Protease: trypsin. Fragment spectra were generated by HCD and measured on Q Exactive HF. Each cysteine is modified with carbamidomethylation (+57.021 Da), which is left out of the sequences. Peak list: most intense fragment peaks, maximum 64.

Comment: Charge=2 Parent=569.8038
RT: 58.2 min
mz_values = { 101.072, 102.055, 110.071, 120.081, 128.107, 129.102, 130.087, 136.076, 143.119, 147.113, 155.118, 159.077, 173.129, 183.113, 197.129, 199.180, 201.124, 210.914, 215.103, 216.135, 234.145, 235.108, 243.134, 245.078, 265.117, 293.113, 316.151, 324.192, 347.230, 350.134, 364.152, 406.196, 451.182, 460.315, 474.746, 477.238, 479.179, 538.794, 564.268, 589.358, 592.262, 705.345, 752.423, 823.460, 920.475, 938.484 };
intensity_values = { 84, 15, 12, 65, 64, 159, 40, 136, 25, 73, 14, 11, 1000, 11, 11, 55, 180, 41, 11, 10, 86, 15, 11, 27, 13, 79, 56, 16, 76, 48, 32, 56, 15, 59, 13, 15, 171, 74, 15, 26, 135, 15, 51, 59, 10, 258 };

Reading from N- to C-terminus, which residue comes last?
K = lysine.

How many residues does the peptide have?
It has 10 residues.

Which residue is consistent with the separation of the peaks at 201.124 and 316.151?
The gap comes to 115.027. The residue that fits is aspartate (D), residue mass 115.027.

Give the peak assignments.
102.055: immonium E, 129.102: y1-H2O, 130.087: y1-NH3, 136.076: immonium Y, 147.113: y1, 173.129: a2, 183.113: b2-H2O, 201.124: b2, 215.103: int(VD), 216.135: y2-H2O, 234.145: y2, 235.108: int(AY), 243.134: int(EL), 265.117: int(YE-CO), 293.113: int(YE), 316.151: b3, 347.230: y3, 350.134: int(DAY), 364.152: int(AYE), 406.196: int(YEL), 460.315: y4, 477.238: int(AYEL), 479.179: int(DAYE), 589.358: y5, 752.423: y6, 823.460: y7, 920.475: y8-H2O, 938.484: y8

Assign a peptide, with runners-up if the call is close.
TVDAYELISK [near certain, 99%]

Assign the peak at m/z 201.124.
m/z 201.124, ion b2, the first 2 residues (TV), charge 1+.

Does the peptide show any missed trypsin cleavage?
No.